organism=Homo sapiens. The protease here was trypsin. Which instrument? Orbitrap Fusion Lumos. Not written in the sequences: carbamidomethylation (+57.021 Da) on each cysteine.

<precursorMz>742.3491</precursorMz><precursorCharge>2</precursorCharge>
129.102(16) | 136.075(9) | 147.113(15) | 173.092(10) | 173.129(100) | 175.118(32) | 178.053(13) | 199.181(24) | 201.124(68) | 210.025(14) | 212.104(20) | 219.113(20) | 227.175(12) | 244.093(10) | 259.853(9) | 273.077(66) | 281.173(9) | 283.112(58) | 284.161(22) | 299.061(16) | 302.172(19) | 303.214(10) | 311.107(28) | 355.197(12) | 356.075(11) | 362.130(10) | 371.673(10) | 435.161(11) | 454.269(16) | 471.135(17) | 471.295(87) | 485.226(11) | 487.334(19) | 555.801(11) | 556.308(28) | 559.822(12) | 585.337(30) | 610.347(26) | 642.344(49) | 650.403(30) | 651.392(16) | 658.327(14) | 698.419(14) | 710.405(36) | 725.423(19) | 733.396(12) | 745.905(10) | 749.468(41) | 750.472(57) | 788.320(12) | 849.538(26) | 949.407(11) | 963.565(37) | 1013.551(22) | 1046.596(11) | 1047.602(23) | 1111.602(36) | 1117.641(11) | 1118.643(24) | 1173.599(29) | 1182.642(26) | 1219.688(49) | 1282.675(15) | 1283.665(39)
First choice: M[+15.9949]YCSDLLNPNLK 99%
Precursor mass error: -0.7 ppm
Cleavages seen: 6 of 11
Precursor neutral mass: 1482.684 Da
Fragment annotation:
129.102(16) "y1-18" | 136.075(9) "imm(Y)" | 147.113(15) "y1" | 173.092(10) "?" | 173.129(100) "?" | 175.118(32) "?" | 178.053(13) "?" | 199.181(24) "?" | 201.124(68) "?" | 210.025(14) "?" | 212.104(20) "?" | 219.113(20) "?" | 227.175(12) "?" | 244.093(10) "?" | 259.853(9) "?" | 273.077(66) "?" | 281.173(9) "?" | 283.112(58) "a2" | 284.161(22) "?" | 299.061(16) "?" | 302.172(19) "?" | 303.214(10) "?" | 311.107(28) "b2" | 355.197(12) "?" | 356.075(11) "?" | 362.130(10) "?" | 371.673(10) "?" | 435.161(11) "?" | 454.269(16) "y4-17" | 471.135(17) "b3" | 471.295(87) "y4" | 485.226(11) "?" | 487.334(19) "?" | 555.801(11) "?" | 556.308(28) "?" | 559.822(12) "?" | 585.337(30) "y5" | 610.347(26) "?" | 642.344(49) "?" | 650.403(30) "?" | 651.392(16) "?" | 658.327(14) "?" | 698.419(14) "y6" | 710.405(36) "?" | 725.423(19) "?" | 733.396(12) "?" | 745.905(10) "?" | 749.468(41) "?" | 750.472(57) "?" | 788.320(12) "?" | 849.538(26) "?" | 949.407(11) "b8-64" | 963.565(37) "?" | 1013.551(22) "y9" | 1046.596(11) "?" | 1047.602(23) "?" | 1111.602(36) "?" | 1117.641(11) "?" | 1118.643(24) "?" | 1173.599(29) "y10" | 1182.642(26) "?" | 1219.688(49) "?" | 1282.675(15) "?" | 1283.665(39) "?"
Looks chimeric with: TVTAM[+15.9949]DVVYALKR, charge 2, m/z 741.90; its peaks: y1 175.118, b2 201.124, b3 302.172, y2 303.214, y4 487.334, y5 650.403, y6 749.468, y8 963.565, y11 1282.675